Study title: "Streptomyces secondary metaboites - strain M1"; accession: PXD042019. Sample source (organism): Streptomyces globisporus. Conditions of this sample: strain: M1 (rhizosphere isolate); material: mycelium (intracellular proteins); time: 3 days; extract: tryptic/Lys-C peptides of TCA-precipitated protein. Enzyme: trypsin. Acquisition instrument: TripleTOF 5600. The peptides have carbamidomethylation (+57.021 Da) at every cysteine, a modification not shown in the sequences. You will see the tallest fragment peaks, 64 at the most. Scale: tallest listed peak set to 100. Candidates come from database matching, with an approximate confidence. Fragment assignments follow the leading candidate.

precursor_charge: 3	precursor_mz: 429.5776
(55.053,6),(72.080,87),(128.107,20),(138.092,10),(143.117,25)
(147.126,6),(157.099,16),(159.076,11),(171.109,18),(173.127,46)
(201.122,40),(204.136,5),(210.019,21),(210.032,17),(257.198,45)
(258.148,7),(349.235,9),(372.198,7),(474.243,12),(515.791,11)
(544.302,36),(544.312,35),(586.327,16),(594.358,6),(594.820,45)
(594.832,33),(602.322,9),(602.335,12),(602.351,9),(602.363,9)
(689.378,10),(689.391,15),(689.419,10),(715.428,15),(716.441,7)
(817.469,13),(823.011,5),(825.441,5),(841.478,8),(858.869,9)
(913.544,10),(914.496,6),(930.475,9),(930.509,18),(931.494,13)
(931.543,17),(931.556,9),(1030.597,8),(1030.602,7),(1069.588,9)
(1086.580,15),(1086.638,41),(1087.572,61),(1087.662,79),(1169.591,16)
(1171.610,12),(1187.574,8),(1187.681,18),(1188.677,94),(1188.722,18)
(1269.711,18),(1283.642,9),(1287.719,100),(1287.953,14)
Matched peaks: 204.136 y2 +GK, 602.335 y5 +NRQ, 715.428 y6 +I, 930.509 y8 +NT, 1086.580 y10 +GV, 201.122 b2 +VT, 258.148 b3 +G, 1069.588 y10-NH3, 173.127 a2, 72.080 immonium V
Hits:
1) VTGVNTINRQGK (0.98)
Mods: none
Error: +0.6 ppm
Explained intensity: 19%
Backbone bonds with an ion: 6 of 11
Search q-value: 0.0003
Taxon: Streptomyces globisporus
Residues whose order the peaks leave open: V1-T2, N5-T6, N8-Q10, G11-K12